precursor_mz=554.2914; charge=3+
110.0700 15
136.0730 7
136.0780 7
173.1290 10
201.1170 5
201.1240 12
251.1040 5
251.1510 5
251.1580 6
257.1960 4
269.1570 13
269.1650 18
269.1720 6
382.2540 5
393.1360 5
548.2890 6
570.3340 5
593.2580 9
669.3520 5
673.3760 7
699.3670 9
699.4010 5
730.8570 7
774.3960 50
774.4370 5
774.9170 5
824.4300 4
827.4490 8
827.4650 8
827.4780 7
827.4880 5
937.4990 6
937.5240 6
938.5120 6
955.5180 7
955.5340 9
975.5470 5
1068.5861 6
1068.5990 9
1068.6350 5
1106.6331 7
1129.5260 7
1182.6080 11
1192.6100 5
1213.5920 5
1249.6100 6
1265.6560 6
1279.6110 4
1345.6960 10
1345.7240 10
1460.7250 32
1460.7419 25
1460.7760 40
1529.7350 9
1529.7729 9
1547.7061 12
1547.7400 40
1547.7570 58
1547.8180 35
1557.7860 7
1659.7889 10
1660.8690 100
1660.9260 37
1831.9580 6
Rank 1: LSDYNIQKESTLHL 0.99
Calculated monoisotopic mass: 1659.8468 Da; Error: +3.3 ppm; Cleavages seen: 11 of 13; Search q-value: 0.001; Neutral mass: 1659.852 Da
Ion assignments: {"prec": 1660.8690, "y13": 1547.7570, "y13^2+": 774.3960, "y12": 1460.7419, "imm H": 110.0700, "y2": 269.1570, "b2": 201.1240, "y11": 1345.7240, "a2": 173.1290, "b5": 593.2580, "b13": 1529.7729, "y9": 1068.5990, "y6": 699.3670, "y7": 827.4650, "imm Y": 136.0780, "y8": 955.5180, "y8-NH3": 938.5120, "prec-H2O^3+": 548.2890, "y8-H2O": 937.4990, "y5": 570.3340, "y2-H2O": 251.1510, "b11": 1279.6110}

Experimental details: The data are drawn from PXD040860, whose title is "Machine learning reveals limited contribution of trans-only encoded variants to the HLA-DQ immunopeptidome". This sample is of Homo sapiens origin. Conditions of this sample: run type: fraction series; strain: IHW09023; material: HLA-homozygous B lymphoblastoid cells; medium: RPMI with 15% fetal bovine serum and sodium pyruvate; extract: HLA-DQ-bound peptides (SPVL3 antibody affinity eluate); fraction: RP-HPLC fraction 21. No protease step here; the peptides were measured undigested. Acquisition was done on TripleTOF 5600.